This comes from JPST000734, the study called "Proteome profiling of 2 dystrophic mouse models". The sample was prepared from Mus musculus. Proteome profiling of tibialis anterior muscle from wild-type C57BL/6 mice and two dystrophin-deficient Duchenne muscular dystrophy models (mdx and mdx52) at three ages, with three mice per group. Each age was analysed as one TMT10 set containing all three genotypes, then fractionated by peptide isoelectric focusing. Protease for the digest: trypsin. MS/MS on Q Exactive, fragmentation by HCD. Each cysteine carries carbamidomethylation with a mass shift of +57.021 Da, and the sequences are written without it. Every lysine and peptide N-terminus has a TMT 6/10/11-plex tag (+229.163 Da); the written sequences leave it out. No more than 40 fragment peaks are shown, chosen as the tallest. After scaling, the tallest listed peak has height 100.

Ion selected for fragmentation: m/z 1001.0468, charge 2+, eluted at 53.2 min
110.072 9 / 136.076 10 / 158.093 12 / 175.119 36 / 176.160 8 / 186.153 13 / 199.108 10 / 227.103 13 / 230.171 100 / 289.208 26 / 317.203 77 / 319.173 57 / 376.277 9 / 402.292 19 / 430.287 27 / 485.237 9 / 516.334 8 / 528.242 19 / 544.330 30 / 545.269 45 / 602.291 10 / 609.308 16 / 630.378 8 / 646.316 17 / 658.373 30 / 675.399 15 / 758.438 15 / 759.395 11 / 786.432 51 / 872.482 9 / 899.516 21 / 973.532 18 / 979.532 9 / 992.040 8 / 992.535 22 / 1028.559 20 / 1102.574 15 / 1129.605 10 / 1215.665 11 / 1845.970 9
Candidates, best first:
- SLNNQIETLLTPEGSR - secure
Mods: only the fixed ones; Matched intensity: 87%; Cleavages seen: 13 of 15; Observed mass: 2000.079 Da
Peak labels:
ion	m/z
y1	175.119
y3	319.173
y5	545.269
y6	646.316
y7	759.395
y8	872.482
y9	973.532
y10	1102.574
y11	1215.665
b1	317.203
b2	430.287
b3	544.330
b4	658.373
b5	786.432
b6	899.516
b7	1028.559
b8	1129.605
y1-NH3	158.093
y5-NH3	528.242
a1	289.208
a2	402.292
a3	516.334
a4	630.378
a5	758.438
prec-H2O++	992.040
prec-NH3++	992.535
int(TP)	199.108
int(PE)	227.103
int(NQIE)	485.237
whole tag	230.171